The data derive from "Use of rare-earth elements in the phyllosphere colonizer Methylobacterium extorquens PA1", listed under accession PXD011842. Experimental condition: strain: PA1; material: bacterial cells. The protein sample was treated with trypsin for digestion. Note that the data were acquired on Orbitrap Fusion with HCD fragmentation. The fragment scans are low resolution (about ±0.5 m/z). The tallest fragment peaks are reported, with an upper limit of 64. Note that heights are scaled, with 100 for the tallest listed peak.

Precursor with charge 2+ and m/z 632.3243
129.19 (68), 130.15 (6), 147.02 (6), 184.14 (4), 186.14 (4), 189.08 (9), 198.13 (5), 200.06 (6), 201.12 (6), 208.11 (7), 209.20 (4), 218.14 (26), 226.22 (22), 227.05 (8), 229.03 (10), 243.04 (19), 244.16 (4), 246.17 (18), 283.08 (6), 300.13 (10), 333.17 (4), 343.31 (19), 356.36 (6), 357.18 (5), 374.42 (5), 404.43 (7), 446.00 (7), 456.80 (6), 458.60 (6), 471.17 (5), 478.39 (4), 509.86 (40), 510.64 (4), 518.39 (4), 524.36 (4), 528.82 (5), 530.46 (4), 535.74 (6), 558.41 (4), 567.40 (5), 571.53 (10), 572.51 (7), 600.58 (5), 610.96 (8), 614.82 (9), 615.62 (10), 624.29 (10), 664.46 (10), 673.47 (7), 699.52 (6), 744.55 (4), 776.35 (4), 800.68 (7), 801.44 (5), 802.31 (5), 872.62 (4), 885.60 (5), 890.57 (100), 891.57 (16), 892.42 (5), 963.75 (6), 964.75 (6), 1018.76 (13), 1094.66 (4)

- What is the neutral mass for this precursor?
  From (m/z − 1.00728) × 2 we get 1262.634 Da.

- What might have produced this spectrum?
  MNKPEFLADAK, 0.99

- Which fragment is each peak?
  y1-H2O (129.19); y1 (147.02); y2-NH3 (201.12); y2 or a2 (218.14); b2-NH3 (229.03); b2 (246.17); y3 (333.17); b3-H2O (356.36); y4 (404.43); y8++ (446.00); y9++ (509.86); parent-NH3++ (624.29); y6 (664.46); y8-H2O (872.62); y8 (890.57); y8 iso1 (891.57); y9 (1018.76)

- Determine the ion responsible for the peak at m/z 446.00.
  The peak at m/z 446.00 is the ion y8++, which here means the last 8 residues (PEFLADAK), charge 2+.

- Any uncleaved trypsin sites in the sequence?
  Count: 0.

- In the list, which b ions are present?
  b2.

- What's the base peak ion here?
  The signal at m/z 890.57 corresponds to y8, namely the last 8 residues (PEFLADAK), charge 1+.